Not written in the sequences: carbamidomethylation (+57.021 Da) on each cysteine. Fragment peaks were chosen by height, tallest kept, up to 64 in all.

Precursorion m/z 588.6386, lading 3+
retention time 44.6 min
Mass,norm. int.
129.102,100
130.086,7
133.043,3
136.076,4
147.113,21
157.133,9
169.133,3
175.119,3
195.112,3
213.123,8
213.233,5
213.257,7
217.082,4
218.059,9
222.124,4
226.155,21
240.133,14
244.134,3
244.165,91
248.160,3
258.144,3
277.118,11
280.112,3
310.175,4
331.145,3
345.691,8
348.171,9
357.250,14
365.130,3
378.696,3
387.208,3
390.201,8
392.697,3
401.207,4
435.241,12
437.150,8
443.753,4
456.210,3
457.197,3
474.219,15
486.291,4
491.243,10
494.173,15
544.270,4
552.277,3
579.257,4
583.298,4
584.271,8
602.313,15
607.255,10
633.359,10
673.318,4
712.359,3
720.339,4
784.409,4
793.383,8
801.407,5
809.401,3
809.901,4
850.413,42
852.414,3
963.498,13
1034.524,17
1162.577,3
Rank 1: KETDKQALGCFELPK [very strong]
PTMs: only the fixed ones
Theoretical neutral mass: 1762.8924 Da
Error: +0.9 ppm
Share of listed intensity explained: 76%
Bonds covered: 12 of 14
From protein: Uncharacterized protein (DPMN_101509, A0A9D4R964)
Protein's organism: Dreissena polymorpha
What each peak is:
129.10  y1-H2O
130.09  y1-NH3
133.04  imm(C(cam))
147.11  y1
217.08  internal TD
218.06  internal GC
226.16  y2-H2O
240.13  b2-H2O
244.17  y2
258.14  b2
277.12  internal FE
331.15  internal LGC
357.25  y3
365.13  internal GCF
390.20  internal FEL
392.70  b7-NH3++
401.21  b7++
437.15  internal CFE
456.21  b4-H2O
457.20  b4-NH3
474.22  b4
486.29  y4
494.17  internal GCFE
602.31  b5
633.36  y5
712.36  b6-H2O
793.38  y6
801.41  b7
809.40  b14++
809.90  y14-NH3++
850.41  y7
963.50  y8
1034.52  y9
1162.58  y10

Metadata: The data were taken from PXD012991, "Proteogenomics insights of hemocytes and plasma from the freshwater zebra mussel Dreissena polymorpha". Taxon: Dreissena polymorpha. The protease here was trypsin. Spectrometer: Q Exactive.